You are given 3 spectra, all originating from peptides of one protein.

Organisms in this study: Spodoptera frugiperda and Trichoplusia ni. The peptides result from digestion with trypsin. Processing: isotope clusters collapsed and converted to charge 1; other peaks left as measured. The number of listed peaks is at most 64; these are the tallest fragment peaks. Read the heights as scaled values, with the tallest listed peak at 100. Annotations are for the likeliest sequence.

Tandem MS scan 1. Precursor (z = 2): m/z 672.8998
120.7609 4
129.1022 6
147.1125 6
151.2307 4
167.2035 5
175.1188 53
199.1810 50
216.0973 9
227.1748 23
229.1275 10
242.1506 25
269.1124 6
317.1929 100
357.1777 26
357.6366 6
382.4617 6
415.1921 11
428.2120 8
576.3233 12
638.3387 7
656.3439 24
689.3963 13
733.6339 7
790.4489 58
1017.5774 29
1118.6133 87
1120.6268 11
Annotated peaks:
ion	m/z
y1 +K	147.1125
y5	576.3233
y6 +L	689.3963
y7 +T	790.4489
y9 +NL	1017.5774
y10 +T	1118.6133
b2 +LI	227.1748
y1-H2O	129.1022
a2	199.1810
TN internal	216.0973
Top candidate: LITNLTLGQMIK [0.99]

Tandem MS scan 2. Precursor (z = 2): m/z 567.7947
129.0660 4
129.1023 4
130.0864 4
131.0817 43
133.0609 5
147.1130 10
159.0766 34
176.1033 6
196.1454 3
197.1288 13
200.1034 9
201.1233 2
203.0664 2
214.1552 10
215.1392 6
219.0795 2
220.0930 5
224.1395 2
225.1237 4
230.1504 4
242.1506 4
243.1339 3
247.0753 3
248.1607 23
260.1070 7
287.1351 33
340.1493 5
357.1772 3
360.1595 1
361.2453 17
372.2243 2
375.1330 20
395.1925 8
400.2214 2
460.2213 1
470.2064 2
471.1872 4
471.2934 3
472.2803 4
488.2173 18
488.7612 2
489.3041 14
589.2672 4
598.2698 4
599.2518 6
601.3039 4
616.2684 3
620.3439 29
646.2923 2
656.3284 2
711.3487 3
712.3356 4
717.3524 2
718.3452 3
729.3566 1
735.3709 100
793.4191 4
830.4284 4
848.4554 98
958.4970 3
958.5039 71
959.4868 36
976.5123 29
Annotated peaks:
ion	m/z
y1 +K	147.1130
y2 +T	248.1607
y3 +I	361.2453
y4 +Q	489.3041
y5 +M	620.3439
y6 +D	735.3709
y7 +I	848.4554
y8 +Q	976.5123
y8 2+	488.7612
b2 +SA	159.0766
b3 +Q	287.1351
b4 +I	400.2214
b6 +DM	646.2923
y1-H2O	129.1023
y1-NH3	130.0864
y2-H2O	230.1504
y4-H2O	471.2934
y4-NH3	472.2803
y6-NH3	718.3452
y8-H2O	958.5039
y8-NH3	959.4868
a2	131.0817
a4	372.2243
IT-H2O internal	197.1288
AQ internal	200.1034
QI-CO internal	214.1552
IT internal	215.1392
DM-CO internal	219.0795
QI internal	242.1506
DM internal	247.0753
MQ internal	260.1070
QID internal	357.1772
IDM internal	360.1595
DMQ internal	375.1330
QIDM internal	488.2173
Top candidate: SAQIDMQITK [0.99]

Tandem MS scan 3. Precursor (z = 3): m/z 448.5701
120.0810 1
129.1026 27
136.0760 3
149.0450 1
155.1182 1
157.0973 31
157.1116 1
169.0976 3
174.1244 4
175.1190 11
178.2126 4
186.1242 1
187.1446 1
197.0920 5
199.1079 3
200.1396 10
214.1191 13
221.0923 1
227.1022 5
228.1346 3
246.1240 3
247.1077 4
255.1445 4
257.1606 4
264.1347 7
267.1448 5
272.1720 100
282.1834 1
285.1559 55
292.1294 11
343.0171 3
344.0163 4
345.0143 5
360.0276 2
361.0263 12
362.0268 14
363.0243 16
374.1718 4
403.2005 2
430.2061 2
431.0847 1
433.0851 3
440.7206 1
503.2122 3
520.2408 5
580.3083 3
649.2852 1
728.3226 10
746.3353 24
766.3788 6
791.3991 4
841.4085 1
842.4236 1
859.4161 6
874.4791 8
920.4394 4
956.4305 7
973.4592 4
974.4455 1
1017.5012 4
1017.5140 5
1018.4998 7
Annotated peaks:
ion	m/z
y1 +R	175.1190
y2 +P	272.1720
y6	791.3991
y7 +E	920.4394
y8 +P	1017.5012
b2 +VN	214.1191
y2-NH3	255.1445
b2-NH3	197.0920
a2	186.1242
PEF internal	374.1718
PEFE internal	503.2122
FEKD internal	520.2408
PEFEKD internal	746.3353
immonium F	120.0810
Top candidate: VNLPEFEKDPR [0.99]

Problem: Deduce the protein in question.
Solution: FAST kinase domain-containing protein 4 (LOC113493386, A0A7E5VFX6, Trichoplusia ni).

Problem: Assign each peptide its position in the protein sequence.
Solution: SAQIDMQITK (88-97), VNLPEFEKDPR (134-144), LITNLTLGQMIK (185-196).

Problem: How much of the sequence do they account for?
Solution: 6% coverage, from 33 of 553 residues.